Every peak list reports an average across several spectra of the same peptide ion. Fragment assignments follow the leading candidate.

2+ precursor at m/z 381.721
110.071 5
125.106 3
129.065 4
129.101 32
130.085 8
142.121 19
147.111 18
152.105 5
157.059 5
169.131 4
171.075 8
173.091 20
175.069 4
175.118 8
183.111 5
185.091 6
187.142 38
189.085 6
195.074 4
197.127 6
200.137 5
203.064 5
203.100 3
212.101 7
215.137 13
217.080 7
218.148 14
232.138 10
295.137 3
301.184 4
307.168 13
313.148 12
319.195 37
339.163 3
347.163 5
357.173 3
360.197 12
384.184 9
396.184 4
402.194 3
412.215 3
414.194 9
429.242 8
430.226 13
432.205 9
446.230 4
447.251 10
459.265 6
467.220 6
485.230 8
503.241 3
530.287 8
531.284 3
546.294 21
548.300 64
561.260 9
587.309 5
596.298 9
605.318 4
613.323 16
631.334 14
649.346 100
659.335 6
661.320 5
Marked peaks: y1 (147.111), y2 (218.148), y3 (319.195), y4 (447.251), y5 (548.300), y6 (649.346), b2 (215.137), y1-H2O (129.101), y1-NH3 (130.085), y2-H2O (200.137), y3-H2O (301.184), y4-H2O (429.242), y4-NH3 (430.226), y5-H2O (530.287), y6-H2O (631.334), b2-H2O (197.127), a2 (187.142), TA internal (173.091), TT-H2O internal (185.091), TT internal (203.100), TQTA internal (402.194), TTQT internal (432.205), y5-H2O isotope (531.284)
ID: ITTQTAK (0.99)
Mods: none
Formula: C32H59N9O12
Explained intensity: 60%
Protein match: Transcription termination/antitermination protein NusA (nusA, P0AFF6)

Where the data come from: The biological material was derived from Escherichia coli. Dissociation method: HCD.